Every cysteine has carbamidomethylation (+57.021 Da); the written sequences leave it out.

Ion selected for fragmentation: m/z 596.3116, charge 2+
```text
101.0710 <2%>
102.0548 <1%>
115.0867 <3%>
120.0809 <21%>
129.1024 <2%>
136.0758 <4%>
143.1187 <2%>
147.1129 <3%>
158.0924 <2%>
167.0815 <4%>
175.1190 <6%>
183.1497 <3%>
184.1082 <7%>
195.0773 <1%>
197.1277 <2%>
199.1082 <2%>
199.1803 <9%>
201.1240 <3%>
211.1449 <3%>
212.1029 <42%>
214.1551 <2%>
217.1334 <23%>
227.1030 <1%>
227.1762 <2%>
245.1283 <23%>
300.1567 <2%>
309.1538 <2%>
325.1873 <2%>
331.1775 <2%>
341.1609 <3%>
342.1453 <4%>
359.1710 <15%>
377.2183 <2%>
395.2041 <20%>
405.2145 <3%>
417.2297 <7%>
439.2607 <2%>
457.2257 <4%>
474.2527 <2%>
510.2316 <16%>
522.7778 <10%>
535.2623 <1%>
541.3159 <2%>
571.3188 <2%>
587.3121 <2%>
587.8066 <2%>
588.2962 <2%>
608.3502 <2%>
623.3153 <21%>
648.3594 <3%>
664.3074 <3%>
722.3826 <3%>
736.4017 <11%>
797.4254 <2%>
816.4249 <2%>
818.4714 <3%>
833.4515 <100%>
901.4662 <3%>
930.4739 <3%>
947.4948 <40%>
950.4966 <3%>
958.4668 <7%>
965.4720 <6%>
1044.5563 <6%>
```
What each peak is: 120.0809 -> F immonium; 136.0758 -> Y immonium; 158.0924 -> y(1)-NH3; 175.1190 -> y(1); 183.1497 -> PL-CO internal; 184.1082 -> PN-CO internal; 199.1803 -> LL-CO internal; 211.1449 -> PL internal; 212.1029 -> PN internal; 217.1334 -> a(2); 227.1762 -> LL internal; 245.1283 -> b(2); 309.1538 -> PNP internal; 325.1873 -> NPL internal; 331.1775 -> a(3); 341.1609 -> b(3)-H2O; 342.1453 -> b(3)-NH3; 359.1710 -> b(3); 395.2041 -> y(3); 417.2297 -> y(7)++; 474.2527 -> y(8)++; 510.2316 -> y(4); 522.7778 -> y(9)++; 587.3121 -> prec-H2O++; 623.3153 -> y(5); 736.4017 -> y(6); 797.4254 -> b(7); 816.4249 -> y(7)-NH3; 833.4515 -> y(7); 930.4739 -> y(8)-NH3; 947.4948 -> y(8); 1044.5563 -> y(9)
Best candidate: FPNPLLDGYR, very strong, 99%
Chemical formula: C56H82N14O15
Explained intensity: 84%
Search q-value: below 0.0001
Measured neutral mass: 1190.609 Da

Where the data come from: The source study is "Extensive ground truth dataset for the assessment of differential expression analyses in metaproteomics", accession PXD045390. Proteolytic enzyme: trypsin. Measured on Orbitrap Exploris 480 (HCD).